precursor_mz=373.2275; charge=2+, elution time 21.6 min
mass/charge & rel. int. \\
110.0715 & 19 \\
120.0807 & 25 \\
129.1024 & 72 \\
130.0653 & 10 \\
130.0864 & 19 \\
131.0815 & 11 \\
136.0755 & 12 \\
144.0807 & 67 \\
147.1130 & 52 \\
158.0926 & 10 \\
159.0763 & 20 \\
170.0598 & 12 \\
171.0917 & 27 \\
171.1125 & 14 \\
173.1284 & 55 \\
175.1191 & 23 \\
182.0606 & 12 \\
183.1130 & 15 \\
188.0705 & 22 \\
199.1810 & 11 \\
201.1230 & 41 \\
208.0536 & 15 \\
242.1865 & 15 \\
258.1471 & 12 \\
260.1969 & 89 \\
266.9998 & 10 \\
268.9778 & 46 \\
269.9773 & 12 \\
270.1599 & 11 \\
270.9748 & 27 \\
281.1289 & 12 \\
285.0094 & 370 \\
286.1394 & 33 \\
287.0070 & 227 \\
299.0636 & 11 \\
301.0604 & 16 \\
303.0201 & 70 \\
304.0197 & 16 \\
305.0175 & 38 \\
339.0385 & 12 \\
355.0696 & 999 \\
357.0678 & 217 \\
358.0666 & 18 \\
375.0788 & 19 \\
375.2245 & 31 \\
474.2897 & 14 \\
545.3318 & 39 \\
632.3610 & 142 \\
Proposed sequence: LSGIDIK [95%]
Chemical formula: C33H60N8O11 | Intensity explained: 19% | Bonds covered: 6 of 6 | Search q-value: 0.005 | Residues the ladder does not order: none
Explained peaks: 147.1130 y1, 260.1969 y2, 375.2245 y3, 545.3318 y5, 632.3610 y6, 201.1230 b2, 258.1471 b3, 129.1024 y1-H2O, 130.0864 y1-NH3, 242.1865 y2-H2O, 183.1130 b2-H2O, 173.1284 a2

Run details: Protease: trypsin. These are HCD spectra acquired on Q Exactive.